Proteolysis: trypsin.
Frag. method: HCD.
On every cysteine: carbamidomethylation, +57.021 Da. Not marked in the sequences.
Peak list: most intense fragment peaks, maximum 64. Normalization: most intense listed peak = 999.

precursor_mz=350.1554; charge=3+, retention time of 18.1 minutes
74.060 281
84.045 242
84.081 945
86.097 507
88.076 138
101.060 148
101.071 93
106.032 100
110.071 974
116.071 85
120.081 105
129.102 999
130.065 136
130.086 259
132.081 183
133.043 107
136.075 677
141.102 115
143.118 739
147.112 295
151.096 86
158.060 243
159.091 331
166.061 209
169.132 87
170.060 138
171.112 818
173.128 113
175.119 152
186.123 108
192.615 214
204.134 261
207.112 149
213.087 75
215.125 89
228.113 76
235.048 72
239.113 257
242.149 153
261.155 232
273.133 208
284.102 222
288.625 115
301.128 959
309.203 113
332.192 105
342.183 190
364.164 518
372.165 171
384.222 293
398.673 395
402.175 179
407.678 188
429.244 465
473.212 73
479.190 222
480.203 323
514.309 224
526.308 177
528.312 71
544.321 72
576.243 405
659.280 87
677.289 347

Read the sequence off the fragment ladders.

Precursor at m/z 350.1554 and 3+, hence neutral mass 1047.444 Da.

The y series is read from the C-terminus and starts from water plus a proton (19.018):
y1 147.112: +128.094 = K
y2 204.134: +57.022 = G
y3 364.164: +160.030 = C(+57.02)
y4 479.190: +115.026 = D
y5 576.243: +97.053 = P
y6 677.289: +101.046 = T
From the final y ion to the full peptide (MH+): 371.16 = a gap, left open

For the b series, read from the N-terminus and start from a proton (1.007):
b? 372.165: +371.158 = a gap, left open
b? 473.212: +101.047 = T

Partial sequence: [gap 371.158]TPDCGK.

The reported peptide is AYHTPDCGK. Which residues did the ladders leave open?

The gap of 371.158 is AYH, calculated 371.159.
Total: 1047.444 Da calculated, 1047.444 Da from the precursor.

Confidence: 99%
Annotation: 147.112 is y1, 74.060 is y1^2+, 204.134 is y2, 364.164 is y3, 479.190 is y4, 576.243 is y5, 288.625 is y5^2+, 677.289 is y6, 407.678 is y7^2+, 372.165 is b3, 473.212 is b4, 129.102 is y1-H2O, 130.086 is y1-NH3, 186.123 is y2-H2O, 659.280 is y6-H2O, 398.673 is y7-H2O^2+, 480.203 is y8-H2O^2+, 207.112 is a2, 402.175 is internal-YHT, 84.081 is immonium K-NH3, 110.071 is immonium H, 133.043 is immonium C(cam), 136.075 is immonium Y